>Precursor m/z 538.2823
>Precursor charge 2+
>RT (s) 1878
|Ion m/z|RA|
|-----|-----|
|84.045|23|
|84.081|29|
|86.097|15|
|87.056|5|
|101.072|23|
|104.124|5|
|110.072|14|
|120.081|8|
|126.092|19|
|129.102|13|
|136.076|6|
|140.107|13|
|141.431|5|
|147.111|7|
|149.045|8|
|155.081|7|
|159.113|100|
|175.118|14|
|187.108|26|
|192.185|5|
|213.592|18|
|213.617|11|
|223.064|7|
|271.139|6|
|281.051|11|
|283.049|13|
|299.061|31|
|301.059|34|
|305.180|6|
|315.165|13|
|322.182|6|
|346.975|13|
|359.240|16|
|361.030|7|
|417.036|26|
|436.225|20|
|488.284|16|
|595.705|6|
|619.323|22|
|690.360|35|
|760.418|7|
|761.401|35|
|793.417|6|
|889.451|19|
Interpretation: SVQAAMEK(prop)R (90%)
Modifications: propionylation on K8
Theoretical neutral mass: 1074.5492 Da
Matched intensity: 51%
Protein's organism: Mus musculus
Measured neutral mass: 1074.550 Da
Fragment annotation: [(175.118, "y1"), (359.240, "y2"), (488.284, "y3"), (619.323, "y4"), (690.360, "y5"), (761.401, "y6"), (889.451, "y7"), (187.108, "b2"), (315.165, "b3"), (436.225, "y7-H2O^2"), (159.113, "a2"), (271.139, "internal-QAA"), (84.045, "imm E-H2O"), (101.072, "imm Q")]

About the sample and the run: Source species: Mus musculus. The sample: strain: 3T3-L1; material: differentiating adipocyte cells; extract: acetyl-lysine peptide immunoaffinity enrichment. The digestion used trypsin. Spectra from Q Exactive HF.